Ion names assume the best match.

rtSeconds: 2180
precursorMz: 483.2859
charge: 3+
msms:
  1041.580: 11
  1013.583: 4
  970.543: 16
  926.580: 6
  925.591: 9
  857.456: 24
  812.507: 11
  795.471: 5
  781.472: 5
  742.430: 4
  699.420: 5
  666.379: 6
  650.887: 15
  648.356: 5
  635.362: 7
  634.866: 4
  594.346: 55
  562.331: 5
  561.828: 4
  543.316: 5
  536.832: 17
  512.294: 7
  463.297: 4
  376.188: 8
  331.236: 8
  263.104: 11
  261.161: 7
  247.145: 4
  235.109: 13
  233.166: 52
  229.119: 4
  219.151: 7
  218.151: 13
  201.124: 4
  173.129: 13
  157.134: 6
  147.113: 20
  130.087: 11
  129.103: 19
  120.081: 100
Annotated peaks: y1 (147.113); y2 (218.151); y3 (331.236); y5 (543.316); y6 (699.420); y7 (812.507); y8 (925.591); y8(2+) (463.297); y9(2+) (536.832); y10(2+) (594.346); y11(2+) (650.887); b2 (261.161); b3 (376.188); y1-18 (129.103); y1-17 (130.087); y2-17 (201.124); y7-17 (795.471); a2 (233.166); internal ID (229.119); internal DF-28 (235.109); internal DF (263.104); immonium F (120.081)
Call: FIDFLLRPDIAK (99%)
PTMs: none | Bond coverage: 10 of 11 | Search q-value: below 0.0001 | Protein match: Polyamine ABC transporter, periplasmic polyamine-binding protein (DVU_0095, Q72FW8) | Taxon: Nitratidesulfovibrio vulgaris | Precursor neutral mass: 1446.836 Da

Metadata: Species listed for the study: Nitratidesulfovibrio vulgaris str. Hildenborough and Methanococcus maripaludis S2. Sample conditions: material: whole cells; medium: CCMA medium, anaerobic, 37 °C; time: stationary phase. Protein digestion was performed with trypsin. Spectra were recorded on Orbitrap Exploris 480 using HCD fragmentation.